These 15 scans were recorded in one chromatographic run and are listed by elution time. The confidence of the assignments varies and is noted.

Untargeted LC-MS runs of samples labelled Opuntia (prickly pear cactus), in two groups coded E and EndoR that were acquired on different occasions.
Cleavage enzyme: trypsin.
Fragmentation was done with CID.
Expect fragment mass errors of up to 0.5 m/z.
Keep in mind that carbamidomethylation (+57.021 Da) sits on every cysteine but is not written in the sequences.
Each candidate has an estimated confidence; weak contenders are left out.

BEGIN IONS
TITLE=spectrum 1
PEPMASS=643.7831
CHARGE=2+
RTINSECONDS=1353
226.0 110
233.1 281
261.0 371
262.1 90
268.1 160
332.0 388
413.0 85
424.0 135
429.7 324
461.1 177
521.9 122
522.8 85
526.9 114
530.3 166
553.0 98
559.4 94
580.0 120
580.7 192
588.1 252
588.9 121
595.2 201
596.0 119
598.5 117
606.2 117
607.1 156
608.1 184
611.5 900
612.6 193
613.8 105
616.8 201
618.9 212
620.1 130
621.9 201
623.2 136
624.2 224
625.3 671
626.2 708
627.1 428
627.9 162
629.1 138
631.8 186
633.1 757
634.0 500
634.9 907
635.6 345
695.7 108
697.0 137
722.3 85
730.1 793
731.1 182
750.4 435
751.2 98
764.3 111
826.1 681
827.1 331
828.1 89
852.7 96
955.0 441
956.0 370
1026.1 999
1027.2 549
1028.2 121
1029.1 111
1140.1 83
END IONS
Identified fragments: 233.1: a2, 261.0: y2 or b2, 332.0: b3, 424.0: y3, 461.1: b4, 553.0: y4, 634.9: precursor-H2O(2+), 826.1: y7, 827.1: y7+i, 955.0: y8, 1026.1: y9, 1027.2: y9+i, 1140.1: b10
Ranking: {"M[Oxidation]IAEGESEYNK": "98%"}
Stretches of unproven order: M1-I2, G5-S7, Y9-N10

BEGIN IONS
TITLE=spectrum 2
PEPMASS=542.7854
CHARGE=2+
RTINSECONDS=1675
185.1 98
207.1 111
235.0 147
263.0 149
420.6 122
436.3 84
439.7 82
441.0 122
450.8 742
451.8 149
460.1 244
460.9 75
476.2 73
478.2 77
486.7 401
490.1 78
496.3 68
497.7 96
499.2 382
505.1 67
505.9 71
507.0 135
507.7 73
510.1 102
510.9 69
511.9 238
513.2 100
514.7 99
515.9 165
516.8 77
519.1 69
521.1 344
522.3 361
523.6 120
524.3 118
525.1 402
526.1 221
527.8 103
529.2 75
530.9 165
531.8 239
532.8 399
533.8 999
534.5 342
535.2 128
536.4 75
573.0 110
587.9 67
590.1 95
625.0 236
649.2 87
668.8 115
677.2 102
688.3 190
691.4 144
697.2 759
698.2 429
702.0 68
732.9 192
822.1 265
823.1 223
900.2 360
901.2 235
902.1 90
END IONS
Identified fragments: 185.1: b2, 450.8: y8(2+), 460.1: y4, 460.9: y4+i, 490.1: y9-H2O(2+), 499.2: y9(2+), 511.9: b5, 533.8: precursor-H2O(2+), 534.5: precursor-NH3(2+), 573.0: y5, 625.0: b6, 702.0: y6, 900.2: y8, 901.2: y8+i
Ranking: {"SPPTELPTSR": "95%"}
Stretches of unproven order: P3-T4, P7-R10

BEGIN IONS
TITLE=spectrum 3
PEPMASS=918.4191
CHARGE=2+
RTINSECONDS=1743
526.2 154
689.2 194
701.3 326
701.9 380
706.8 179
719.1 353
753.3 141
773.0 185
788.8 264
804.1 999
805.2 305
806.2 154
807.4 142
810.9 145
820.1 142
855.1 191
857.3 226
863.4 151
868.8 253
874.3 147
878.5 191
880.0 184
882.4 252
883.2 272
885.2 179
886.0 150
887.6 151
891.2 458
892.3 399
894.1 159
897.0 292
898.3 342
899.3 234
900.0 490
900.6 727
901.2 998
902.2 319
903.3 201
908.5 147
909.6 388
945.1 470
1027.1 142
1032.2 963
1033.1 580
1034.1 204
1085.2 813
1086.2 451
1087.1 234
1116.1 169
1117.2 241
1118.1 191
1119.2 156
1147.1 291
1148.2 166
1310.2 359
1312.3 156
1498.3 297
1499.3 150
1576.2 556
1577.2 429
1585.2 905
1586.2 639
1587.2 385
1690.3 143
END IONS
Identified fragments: 526.2: b5, 689.2: b6, 719.1: y6, 788.8: b14(2+), 804.1: b7, 805.2: b7+i, 891.2: b8, 945.1: y8, 1032.2: y9, 1033.1: y9+i, 1117.2: b10, 1118.1: b10+i, 1147.1: y10, 1148.2: y10+i, 1310.2: y11, 1498.3: y13, 1499.3: y13+i, 1576.2: b14, 1577.2: b14+i
Ranking: {"HLSSTYDSPETQDDIK": "99%"}
Stretches of unproven order: H1-S3, S4-T5, P9-E10, T11-D14, I15-K16

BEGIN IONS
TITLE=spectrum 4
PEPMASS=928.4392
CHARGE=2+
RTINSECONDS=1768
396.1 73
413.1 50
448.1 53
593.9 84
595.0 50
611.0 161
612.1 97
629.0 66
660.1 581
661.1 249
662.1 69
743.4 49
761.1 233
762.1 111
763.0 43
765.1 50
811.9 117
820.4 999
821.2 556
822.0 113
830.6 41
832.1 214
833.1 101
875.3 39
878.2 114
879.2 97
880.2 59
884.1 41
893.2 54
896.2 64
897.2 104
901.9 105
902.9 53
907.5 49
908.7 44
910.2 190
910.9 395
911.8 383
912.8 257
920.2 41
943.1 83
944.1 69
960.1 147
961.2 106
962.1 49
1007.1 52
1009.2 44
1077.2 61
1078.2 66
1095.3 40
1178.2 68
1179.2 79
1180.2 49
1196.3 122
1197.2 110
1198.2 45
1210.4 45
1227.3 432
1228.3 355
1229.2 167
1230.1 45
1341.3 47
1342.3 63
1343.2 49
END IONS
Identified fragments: 448.1: y4, 611.0: b6-H2O, 629.0: b6, 660.1: y6, 661.1: y6+i, 761.1: y7, 762.1: y7+i, 765.1: b8-H2O, 820.4: y16(2+), 832.1: y8, 833.1: y8+i, 878.2: b9-H2O, 896.2: b9, 943.1: y9-NH3, 960.1: y9, 961.2: y9+i, 1077.2: b11-H2O, 1078.2: b11-NH3, 1095.3: b11, 1179.2: b12-NH3, 1180.2: b12-NH3+i, 1196.3: b12, 1197.2: b12+i, 1210.4: y12-NH3, 1227.3: y12, 1228.3: y12+i, 1341.3: y13
Ranking: {"ESPSNNPGLQATPDEATK": "90%"}
Stretches of unproven order: E1-S2, P3-N5, P7-L9, P13-D14, E15-K18

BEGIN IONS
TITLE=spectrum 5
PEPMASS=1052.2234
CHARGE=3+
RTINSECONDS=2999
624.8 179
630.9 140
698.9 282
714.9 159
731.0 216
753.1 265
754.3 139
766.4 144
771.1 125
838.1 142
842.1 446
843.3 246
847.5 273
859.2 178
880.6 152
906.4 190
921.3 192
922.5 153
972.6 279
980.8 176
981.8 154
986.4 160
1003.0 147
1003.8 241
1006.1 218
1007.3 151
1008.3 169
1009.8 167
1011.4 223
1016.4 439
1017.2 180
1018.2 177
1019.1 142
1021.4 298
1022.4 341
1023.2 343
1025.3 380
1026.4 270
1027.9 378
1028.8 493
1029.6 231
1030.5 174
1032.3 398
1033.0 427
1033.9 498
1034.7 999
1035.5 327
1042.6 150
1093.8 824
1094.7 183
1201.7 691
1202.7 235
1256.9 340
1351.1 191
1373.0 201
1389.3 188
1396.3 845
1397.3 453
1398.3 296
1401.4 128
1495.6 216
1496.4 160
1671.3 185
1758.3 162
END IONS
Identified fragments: 731.0: b15(2+), 753.1: b7, 842.1: y8, 847.5: y16(2+), 1028.8: b21(2+), 1201.7: y24(2+), 1351.1: y27(2+), 1396.3: y13, 1397.3: y13+i, 1495.6: y14, 1496.4: y14+i
Ranking: {"KPEVAVEPTPAAAAEVVVPEAEKPAETPAEK": "90%"}
Stretches of unproven order: K1-V4, A5-E7, P8-E15, P19-A21, E22-K23, P24-K31

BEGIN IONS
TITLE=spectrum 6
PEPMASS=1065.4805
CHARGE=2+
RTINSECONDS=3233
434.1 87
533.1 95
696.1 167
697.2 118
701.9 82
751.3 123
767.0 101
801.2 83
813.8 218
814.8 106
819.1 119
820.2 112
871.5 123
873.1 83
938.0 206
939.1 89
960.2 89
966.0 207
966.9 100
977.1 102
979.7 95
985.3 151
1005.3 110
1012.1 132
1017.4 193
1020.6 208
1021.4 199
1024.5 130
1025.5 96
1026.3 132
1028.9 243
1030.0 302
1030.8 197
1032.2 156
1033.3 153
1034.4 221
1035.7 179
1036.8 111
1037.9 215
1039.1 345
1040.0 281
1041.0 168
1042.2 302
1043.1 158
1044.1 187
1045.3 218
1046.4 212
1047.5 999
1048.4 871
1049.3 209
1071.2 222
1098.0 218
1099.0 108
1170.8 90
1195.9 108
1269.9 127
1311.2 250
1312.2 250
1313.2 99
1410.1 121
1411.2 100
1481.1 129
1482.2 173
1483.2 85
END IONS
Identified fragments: 434.1: y4, 533.1: y5
Ranking: {"TFADDVAVDEEGNAYVTDAK": "90%"}
Stretches of unproven order: T1-Y15, T17-K20

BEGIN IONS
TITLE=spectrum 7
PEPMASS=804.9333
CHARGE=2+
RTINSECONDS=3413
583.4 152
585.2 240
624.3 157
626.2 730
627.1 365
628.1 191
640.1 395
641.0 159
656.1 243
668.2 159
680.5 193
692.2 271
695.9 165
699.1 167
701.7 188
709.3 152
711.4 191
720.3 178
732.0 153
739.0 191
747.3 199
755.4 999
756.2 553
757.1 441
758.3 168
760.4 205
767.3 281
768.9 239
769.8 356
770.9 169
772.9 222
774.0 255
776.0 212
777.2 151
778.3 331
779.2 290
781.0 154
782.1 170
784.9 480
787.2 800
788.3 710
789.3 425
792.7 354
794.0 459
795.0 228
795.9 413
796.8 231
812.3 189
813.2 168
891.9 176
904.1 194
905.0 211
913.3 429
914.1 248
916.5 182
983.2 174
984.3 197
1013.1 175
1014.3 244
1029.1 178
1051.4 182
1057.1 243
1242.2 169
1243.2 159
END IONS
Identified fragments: 626.2: y5, 627.1: y5+i, 755.4: y6, 756.2: y6+i, 795.9: precursor-H2O(2+), 812.3: y7, 913.3: y8, 914.1: y8+i, 983.2: b10
Ranking: {"VPGIDDVTGEPLIQR": "75%", "VPGVDDITGEPLIQR": "15%"}
Different peptides fit this precursor.

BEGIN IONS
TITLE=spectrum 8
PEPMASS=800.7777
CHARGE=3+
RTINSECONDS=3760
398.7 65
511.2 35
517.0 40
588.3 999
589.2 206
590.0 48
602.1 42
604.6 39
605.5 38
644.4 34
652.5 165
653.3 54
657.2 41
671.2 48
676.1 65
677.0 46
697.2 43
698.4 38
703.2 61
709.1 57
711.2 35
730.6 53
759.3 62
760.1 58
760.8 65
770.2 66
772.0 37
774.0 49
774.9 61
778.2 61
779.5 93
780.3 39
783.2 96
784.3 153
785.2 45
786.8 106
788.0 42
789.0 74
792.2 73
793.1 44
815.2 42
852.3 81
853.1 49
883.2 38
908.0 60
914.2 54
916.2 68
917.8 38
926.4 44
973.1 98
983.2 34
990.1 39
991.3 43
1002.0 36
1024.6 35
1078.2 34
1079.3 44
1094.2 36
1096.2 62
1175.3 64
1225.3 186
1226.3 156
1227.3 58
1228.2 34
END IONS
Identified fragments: 588.3: y11(2+), 602.1: y5, 652.5: y12(2+) or b13-H2O(2+), 697.2: b7, 709.1: y13(2+), 852.3: y16(2+), 916.2: y17(2+), 973.1: y18(2+), 983.2: b10, 1175.3: y11, 1225.3: b12, 1226.3: b12+i
Ranking: {"LATAVIQGQTIEPGPQPPNLLDK": "99%"}
Stretches of unproven order: L1-V5, G8-T10, I11-E12, P13-P18, N19-K23

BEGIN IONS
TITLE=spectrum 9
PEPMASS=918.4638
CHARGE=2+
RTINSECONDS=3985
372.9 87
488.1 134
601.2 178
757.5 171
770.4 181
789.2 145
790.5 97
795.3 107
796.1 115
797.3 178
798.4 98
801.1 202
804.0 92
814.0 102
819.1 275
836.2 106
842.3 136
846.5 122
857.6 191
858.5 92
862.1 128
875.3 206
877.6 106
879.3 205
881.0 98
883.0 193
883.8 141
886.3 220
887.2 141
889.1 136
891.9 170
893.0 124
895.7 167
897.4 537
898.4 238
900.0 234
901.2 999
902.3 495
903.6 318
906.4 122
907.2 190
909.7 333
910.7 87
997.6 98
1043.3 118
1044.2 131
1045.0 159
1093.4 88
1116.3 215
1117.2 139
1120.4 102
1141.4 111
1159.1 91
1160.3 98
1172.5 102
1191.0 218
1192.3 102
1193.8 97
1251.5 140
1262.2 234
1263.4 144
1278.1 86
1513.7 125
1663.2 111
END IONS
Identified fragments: 372.9: y3, 488.1: y4, 601.2: y5, 801.1: y7, 883.0: y15(2+), 889.1: b8-NH3, 1044.2: y9, 1262.2: y11, 1263.4: y11+i
Ranking: {"APEYLAM[Oxidation]NESLLDVVR": "90%"}
Stretches of unproven order: P2-L5, A6-M7, N8-E9, S10-L11, V14-R16

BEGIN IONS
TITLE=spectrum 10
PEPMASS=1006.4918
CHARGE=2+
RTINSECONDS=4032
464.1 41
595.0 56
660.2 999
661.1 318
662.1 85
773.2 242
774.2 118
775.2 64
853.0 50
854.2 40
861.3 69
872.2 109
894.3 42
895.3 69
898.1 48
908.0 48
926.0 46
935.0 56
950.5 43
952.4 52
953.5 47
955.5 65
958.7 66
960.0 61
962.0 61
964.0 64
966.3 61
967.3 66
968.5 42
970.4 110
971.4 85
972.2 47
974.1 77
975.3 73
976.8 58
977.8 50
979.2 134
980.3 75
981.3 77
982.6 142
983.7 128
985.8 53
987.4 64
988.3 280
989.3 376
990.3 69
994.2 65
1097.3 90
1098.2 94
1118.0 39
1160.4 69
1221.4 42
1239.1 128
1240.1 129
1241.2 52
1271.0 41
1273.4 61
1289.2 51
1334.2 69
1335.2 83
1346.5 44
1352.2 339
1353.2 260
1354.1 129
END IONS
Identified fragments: 464.1: y4, 660.2: y6, 661.1: y6+i, 773.2: y7, 774.2: y7+i, 853.0: b7, 872.2: y8, 1221.4: b11-H2O, 1239.1: b11, 1334.2: b12-H2O, 1352.2: b12, 1353.2: b12+i
Ranking: {"IWM[Oxidation]FSGDTDAVIPVTSTR": "90%"}
Stretches of unproven order: I1-D7, T8-A10, P13-V14, T15-R18

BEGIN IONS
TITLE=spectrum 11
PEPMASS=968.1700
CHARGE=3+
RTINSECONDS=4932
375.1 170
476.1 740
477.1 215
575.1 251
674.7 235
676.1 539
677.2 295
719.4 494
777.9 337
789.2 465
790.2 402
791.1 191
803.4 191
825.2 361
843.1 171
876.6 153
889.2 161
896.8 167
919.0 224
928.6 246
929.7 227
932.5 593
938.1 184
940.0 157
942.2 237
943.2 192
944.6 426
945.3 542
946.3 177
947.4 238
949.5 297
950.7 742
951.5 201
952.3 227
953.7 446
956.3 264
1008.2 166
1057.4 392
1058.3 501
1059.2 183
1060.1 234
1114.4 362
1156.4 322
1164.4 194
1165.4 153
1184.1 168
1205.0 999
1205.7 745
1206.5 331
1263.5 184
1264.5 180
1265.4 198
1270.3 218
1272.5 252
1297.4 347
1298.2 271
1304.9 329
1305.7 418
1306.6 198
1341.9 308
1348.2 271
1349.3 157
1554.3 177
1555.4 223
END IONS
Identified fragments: 375.1: y3, 476.1: y4, 477.1: y4+i, 575.1: y5, 674.7: y12(2+), 676.1: y6, 677.2: y6+i, 719.4: b14-H2O(2+), 777.9: b15(2+), 789.2: y7, 803.4: y15(2+), 945.3: y9, 946.3: y9+i, 1008.2: b19(2+), 1057.4: b20(2+), 1114.4: b21(2+), 1164.4: b22(2+), 1205.0: b23-H2O(2+), 1272.5: y24(2+), 1297.4: b12, 1298.2: b12+i, 1304.9: b25-H2O(2+)
Ranking: {"FVLPENANIDAISAVCQDGVLTVTVEK": "90%"}
Stretches of unproven order: F1-L3, P4-I12, S13-V15, C16-D18, V25-K27

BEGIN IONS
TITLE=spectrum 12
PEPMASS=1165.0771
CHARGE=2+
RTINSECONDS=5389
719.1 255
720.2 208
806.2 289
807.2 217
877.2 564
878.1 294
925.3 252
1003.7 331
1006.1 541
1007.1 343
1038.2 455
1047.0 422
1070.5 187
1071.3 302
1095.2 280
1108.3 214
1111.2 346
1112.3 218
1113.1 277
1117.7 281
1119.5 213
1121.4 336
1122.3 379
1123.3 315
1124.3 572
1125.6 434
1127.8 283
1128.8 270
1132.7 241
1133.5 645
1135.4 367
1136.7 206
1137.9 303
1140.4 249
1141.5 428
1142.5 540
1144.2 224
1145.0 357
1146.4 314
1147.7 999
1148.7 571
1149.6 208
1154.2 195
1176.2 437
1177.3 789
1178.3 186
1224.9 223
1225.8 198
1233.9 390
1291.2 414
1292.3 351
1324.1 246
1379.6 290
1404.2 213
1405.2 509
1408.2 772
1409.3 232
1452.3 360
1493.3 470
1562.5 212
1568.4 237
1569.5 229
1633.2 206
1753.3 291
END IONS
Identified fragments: 719.1: y7, 806.2: y8, 877.2: y9, 878.1: y9+i, 925.3: b8, 1006.1: y10, 1007.1: y10+i, 1038.2: b9, 1119.5: y11, 1176.2: y12, 1291.2: y13, 1292.3: y13+i, 1404.2: y14, 1452.3: b13
Ranking: {"YEAVIDAYLDGLEASGLSDLSK": "90%"}
Stretches of unproven order: Y1-Y8, G16-K22

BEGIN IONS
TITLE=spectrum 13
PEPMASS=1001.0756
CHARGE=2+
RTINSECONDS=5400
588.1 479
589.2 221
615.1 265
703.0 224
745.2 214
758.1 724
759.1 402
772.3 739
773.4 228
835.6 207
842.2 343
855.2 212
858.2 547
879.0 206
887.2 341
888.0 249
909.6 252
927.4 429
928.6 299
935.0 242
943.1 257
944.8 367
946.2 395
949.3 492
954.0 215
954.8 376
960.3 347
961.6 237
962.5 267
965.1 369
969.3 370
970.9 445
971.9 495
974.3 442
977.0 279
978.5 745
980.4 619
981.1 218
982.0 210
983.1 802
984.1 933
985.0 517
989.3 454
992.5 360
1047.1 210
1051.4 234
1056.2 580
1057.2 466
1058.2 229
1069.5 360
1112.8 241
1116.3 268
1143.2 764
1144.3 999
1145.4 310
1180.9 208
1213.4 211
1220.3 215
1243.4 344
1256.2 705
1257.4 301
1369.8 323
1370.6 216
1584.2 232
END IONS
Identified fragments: 588.1: y6, 589.2: y6+i, 758.1: y8, 858.2: b8, 1056.2: y11, 1057.2: y11+i, 1143.2: y12, 1243.4: b12
Ranking: {"LFASNILVSGLQGLGAEIAK": "90%"}
Stretches of unproven order: L1-V8, G10-Q12, G13-L14, G15-K20

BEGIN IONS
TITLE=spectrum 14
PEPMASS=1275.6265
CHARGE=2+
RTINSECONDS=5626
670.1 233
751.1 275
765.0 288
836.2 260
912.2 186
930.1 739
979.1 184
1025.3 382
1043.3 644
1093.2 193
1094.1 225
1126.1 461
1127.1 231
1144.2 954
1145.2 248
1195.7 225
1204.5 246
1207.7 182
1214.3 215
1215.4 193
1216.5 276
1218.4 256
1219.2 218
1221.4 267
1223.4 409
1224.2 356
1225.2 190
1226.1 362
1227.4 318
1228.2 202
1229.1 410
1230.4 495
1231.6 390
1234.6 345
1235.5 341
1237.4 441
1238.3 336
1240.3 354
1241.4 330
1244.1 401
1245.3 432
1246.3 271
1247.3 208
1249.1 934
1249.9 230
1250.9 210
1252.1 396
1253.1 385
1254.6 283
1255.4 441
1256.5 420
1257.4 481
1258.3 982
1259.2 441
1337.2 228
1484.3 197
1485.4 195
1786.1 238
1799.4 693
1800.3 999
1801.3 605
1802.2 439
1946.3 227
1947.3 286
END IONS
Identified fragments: 836.2: y9, 1195.7: b10-H2O, 1207.7: y12-NH3, 1226.1: y22(2+)
Ranking: {"VLYEVFPMSFLMEQAGGQAFTGK": "90%"}
Stretches of unproven order: L2-Q14, A15-K23

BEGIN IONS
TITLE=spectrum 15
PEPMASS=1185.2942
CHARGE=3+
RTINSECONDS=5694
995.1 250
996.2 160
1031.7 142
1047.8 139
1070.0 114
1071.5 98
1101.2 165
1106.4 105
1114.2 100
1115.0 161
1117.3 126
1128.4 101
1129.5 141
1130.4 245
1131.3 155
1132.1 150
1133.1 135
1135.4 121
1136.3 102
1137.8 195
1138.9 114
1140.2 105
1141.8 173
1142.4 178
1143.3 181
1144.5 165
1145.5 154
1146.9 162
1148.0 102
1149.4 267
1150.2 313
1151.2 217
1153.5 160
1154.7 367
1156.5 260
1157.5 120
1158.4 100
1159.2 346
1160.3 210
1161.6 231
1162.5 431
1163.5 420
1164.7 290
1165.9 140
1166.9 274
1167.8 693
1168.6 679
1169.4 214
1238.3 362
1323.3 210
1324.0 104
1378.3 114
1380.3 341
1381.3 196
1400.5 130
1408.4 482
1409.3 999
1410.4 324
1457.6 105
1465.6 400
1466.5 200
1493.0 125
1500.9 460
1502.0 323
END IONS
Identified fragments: 1130.4: y21(2+), 1150.2: b24(2+), 1238.3: y23(2+), 1323.3: y25(2+), 1380.3: y26(2+), 1465.6: y28(2+), 1500.9: y29(2+)
Ranking: {"VNLAGVAIGNGLTDPVTQVATHAVNAYFTGLINDK": "90%"}
Stretches of unproven order: V1-V6, I8-G9, G11-L12, T13-D14, P15-V24, N25-K35